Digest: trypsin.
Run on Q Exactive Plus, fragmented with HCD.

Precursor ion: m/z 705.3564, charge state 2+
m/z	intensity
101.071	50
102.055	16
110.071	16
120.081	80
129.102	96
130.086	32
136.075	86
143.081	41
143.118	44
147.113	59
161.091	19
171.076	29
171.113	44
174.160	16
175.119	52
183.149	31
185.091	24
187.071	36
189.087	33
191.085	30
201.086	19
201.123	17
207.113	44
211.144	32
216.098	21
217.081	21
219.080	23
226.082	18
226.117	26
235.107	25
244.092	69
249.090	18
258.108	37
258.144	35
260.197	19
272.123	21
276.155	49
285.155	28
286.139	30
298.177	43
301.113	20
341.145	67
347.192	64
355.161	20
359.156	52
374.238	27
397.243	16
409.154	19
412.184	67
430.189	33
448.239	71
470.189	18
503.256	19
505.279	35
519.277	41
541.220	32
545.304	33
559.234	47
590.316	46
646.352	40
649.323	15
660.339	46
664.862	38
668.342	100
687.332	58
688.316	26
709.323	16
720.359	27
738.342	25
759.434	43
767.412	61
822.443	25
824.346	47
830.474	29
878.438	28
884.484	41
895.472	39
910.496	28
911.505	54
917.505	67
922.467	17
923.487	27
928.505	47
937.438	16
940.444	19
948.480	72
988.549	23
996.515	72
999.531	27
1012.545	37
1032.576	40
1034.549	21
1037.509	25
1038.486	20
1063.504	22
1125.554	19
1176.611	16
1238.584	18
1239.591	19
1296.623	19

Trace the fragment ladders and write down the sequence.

A neutral mass of 1408.698 Da follows from the precursor at m/z 705.3564 with charge 2+.

Start at 19.018 (water plus a proton) and follow the y series from the C-terminus:
y1 147.113: +128.095 = K
y2 260.197: +113.084 = L/I
y3 374.238: +114.041 = N
y4 505.279: +131.041 = M
y5 668.342: +163.063 = Y
y6 767.412: +99.070 = V
y7 895.472: +128.060 = Q
y8 996.515: +101.043 = T
y9 1125.554: +129.039 = E
y10 1239.591: +114.037 = N
y11 1296.623: +57.032 = G
Taking the last y ion from MH+ leaves 113.08 = L/I

b series, N-terminal residue first, counted from a proton (1.007):
b2 171.113: +170.106 = tentatively A + V, or G + L/I, order unknown
b3 285.155: +114.042 = N

Record: peptide LGNETQVYMNLK, matched; mass 1408.702 Da, calculated. Note that the steps do not separate L from I.

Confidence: very high, 99%
Peak assignments: {"y5": 668.342, "y1-18": 129.102, "immonium Y": 136.075, "y8": 996.515, "y7^2+": 448.239, "int. ETQ-18": 341.145, "y6": 767.412, "y1": 147.113, "int. ETQ": 359.156, "immonium Q": 101.071, "a2": 143.118, "b2": 171.113, "y7": 895.472, "y4": 505.279, "y1-17": 130.086, "y7-17": 878.438, "b3": 285.155, "y3": 374.238, "int. GNE": 301.113, "y10": 1239.591, "y9": 1125.554, "y11": 1296.623, "y2": 260.197, "int. YMN": 409.154, "immonium E": 102.055}